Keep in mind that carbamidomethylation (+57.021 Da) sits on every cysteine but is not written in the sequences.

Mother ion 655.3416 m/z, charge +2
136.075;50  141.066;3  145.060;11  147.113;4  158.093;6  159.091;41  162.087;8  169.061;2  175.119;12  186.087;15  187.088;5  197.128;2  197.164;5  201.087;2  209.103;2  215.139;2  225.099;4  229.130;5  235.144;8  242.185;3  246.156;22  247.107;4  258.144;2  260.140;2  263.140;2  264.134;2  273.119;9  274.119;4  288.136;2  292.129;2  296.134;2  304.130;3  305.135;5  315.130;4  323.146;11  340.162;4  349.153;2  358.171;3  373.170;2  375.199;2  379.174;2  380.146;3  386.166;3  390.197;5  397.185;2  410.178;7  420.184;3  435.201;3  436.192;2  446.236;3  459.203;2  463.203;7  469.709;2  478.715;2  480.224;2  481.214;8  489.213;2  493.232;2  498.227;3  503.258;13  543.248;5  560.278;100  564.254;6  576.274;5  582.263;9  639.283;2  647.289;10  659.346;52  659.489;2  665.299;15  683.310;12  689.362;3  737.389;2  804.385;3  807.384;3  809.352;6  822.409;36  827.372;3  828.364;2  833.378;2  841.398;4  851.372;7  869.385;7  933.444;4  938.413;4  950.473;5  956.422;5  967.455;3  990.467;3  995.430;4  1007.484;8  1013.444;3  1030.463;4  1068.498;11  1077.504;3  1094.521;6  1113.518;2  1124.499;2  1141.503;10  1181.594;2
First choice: KITYDLWNEK, 99%
Modifications: none; Backbone bonds with an ion: 8 of 9; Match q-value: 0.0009; Residues the ladder does not order: N8-E9
Assigned peaks:
136.075 Imm-Y
147.113 y1
159.091 Imm-W
242.185 b2
258.144 y2-H2O
373.170 y3-NH3
390.197 y3
576.274 y4
689.362 y5
804.385 y6
967.455 y7
1068.498 y8
1181.594 y9
Another precursor seems to contribute: NAHSATTWSGQYVGGAEAR (3+, m/z 654.97): y1 175.119, b2 186.087, y2 246.156, b3 323.146, y3 375.199, b4 410.178, y4 446.236, b5 481.214, y5 503.258, y6 560.278, b6 582.263, y7 659.346, b7 683.310, y8 822.409, b8 869.385, y9 950.473, b9 956.422, y10 1007.484, b10 1013.444, y11 1094.521, b11 1141.503

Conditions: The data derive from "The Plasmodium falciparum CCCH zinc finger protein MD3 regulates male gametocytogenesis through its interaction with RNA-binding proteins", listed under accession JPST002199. Experimental condition: organism: Plasmodium falciparum. Proteins were subjected to digestion with trypsin. The technique used to fragment the peptides was HCD.